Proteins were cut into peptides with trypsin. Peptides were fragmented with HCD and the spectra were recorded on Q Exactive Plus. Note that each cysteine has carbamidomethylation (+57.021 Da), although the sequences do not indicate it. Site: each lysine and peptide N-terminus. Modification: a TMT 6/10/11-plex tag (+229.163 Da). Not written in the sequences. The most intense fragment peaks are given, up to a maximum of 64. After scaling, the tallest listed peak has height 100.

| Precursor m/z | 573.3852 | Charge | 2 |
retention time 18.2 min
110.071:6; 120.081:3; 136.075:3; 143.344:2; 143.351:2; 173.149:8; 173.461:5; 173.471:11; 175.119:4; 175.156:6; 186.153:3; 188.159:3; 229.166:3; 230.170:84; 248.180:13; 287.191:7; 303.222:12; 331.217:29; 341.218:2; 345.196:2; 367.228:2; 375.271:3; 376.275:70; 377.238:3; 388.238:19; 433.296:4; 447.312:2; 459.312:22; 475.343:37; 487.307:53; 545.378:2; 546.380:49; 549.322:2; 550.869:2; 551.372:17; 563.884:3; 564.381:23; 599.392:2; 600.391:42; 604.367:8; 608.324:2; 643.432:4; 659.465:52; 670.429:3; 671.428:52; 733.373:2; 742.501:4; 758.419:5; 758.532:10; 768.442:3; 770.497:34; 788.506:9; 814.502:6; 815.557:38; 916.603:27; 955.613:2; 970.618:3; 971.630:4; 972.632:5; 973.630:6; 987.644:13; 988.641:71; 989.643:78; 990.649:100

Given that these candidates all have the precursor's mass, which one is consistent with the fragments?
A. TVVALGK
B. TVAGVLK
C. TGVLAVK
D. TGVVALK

Choice C, TGVLAVK. How many b and y ions match? 7 for A, 4 for B, 12 for C and 8 for D.

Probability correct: 0.99
Matched peaks:
whole tag: 230.170
y1: 376.275
b3: 487.307
y4: 659.465
b5: 671.428
y3: 546.380
b4: 600.391
y6: 815.557
y2: 475.343
b6: 770.497
b1: 331.217
precursor-H2O^2+: 564.381
a3: 459.312
b2: 388.238
a1: 303.222
y5: 758.532
a6: 742.501
a5: 643.432
internal-GVLA: 341.218